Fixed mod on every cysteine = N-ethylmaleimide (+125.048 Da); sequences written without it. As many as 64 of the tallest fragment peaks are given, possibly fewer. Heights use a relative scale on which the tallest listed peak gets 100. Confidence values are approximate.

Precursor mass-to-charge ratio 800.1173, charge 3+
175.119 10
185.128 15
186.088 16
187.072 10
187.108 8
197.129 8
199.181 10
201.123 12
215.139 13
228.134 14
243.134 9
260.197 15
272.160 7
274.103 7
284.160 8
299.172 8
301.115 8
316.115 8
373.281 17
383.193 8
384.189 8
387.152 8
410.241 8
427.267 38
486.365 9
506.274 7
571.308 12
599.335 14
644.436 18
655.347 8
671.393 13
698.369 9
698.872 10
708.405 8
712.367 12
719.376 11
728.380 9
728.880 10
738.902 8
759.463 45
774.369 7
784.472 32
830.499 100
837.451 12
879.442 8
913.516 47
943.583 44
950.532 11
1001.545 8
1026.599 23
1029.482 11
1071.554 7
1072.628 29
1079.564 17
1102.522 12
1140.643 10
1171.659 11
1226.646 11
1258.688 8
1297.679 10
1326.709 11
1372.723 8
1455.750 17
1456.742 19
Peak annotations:
- 830.499: y(8)+
- 913.516: b(8)+
- 759.463: y(7)+
- 943.583: y(9)+
- 427.267: b(4)+
- 784.472: b(7)+
- 1072.628: y(10)+
- 1026.599: b(9)+
- 1456.742: b(13)+ iso1
- 644.436: y(6)+
- 1455.750: b(13)+
- 373.281: y(3)+
- 186.088: internal GQ
- 260.197: y(2)+
- 185.128: internal IA
- 599.335: b(11)++
- 228.134: internal LN
- 671.393: b(6)+
- 215.139: internal IE-CO
- 719.376: b(13)-H2O++
- 1326.709: b(12)+
- 187.072: internal GE
- 1140.643: b(10)+
- 728.880: b(13)++ iso1
- 243.134: internal IE
- 728.380: b(13)++
- 486.365: y(4)+
- 301.115: internal NGE
- 299.172: internal GQL
- 316.115: internal GEE
- 1258.688: y(12)+
- 1372.723: y(13)+
- 410.241: b(4)-NH3+
- 655.347: b(12)-NH3++
- 274.103: internal ADS
- 272.160: internal SAI
Suggested sequence: KGQLPFIELNGEEIADSAIIIK (99%)
Intensity explained: 71%; Bonds covered: 15 of 21; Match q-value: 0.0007; Measured neutral mass: 2397.330 Da; Residues whose order the peaks leave open: K1-L4, P5-F6, S17-A18, I21-K22

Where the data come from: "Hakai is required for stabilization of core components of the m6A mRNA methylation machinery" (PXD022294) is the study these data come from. Species: Drosophila melanogaster. Experimental condition: strain: S2R+; material: cells; silac mix: Hakai knockdown (heavy) vs lacZ control knockdown (light), forward. The digest was prepared with trypsin. For these measurements the instrument was Q Exactive Plus and fragmentation was done by HCD.